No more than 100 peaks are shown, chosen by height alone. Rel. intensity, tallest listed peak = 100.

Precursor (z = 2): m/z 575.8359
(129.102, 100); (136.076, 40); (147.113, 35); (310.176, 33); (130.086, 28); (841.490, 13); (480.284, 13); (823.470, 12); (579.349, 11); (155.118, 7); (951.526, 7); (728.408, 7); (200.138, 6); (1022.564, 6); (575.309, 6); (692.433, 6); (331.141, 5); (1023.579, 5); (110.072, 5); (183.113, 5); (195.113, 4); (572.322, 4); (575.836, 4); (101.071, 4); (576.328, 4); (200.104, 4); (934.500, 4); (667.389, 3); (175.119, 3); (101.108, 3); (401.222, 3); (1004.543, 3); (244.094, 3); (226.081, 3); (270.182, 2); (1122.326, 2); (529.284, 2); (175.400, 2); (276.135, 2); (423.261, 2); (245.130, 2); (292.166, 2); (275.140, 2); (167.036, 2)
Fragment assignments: 147.113: y1 +K | 310.176: y2 +Y | 423.261: y3 +L | 480.284: y4 +G | 579.349: y5 +V | 692.433: y6 +I | 823.470: y7 +M | 951.526: y8 +Q | 1022.564: y9 +A | 200.138: b2 +KA | 572.322: b5 +QMI | 728.408: b7 +VG | 841.490: b8 +L | 1004.543: b9 +Y | 129.102: y1-18 | 130.086: y1-17 | 292.166: y2-18 | 934.500: y8-17 | 183.113: b2-17 | 101.108: a1 | 575.836: prec^2 | 200.104: AQ internal | 245.130: MI internal | 270.182: IVG internal | 331.141: AQM internal | 401.222: MIVG internal | 101.071: imm(Q) | 136.076: imm(Y)
ID: KAQMIVGLYK
Estimated probability: 0.99
Modifications: none | Precursor error: -0.7 ppm | Explained intensity: 87% | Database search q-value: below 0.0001 | Protein match: Ribonucleoside-diphosphate reductase subunit beta (nrdF, P50621) | Measured neutral mass: 1149.657 Da | Stretches of unproven order: none

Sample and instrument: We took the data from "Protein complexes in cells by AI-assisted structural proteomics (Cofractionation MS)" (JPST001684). organism=Bacillus subtilis subsp. subtilis str. 168. The sample: strain: 168. Digestion of the proteins employed trypsin. Note that the instrument was Q Exactive.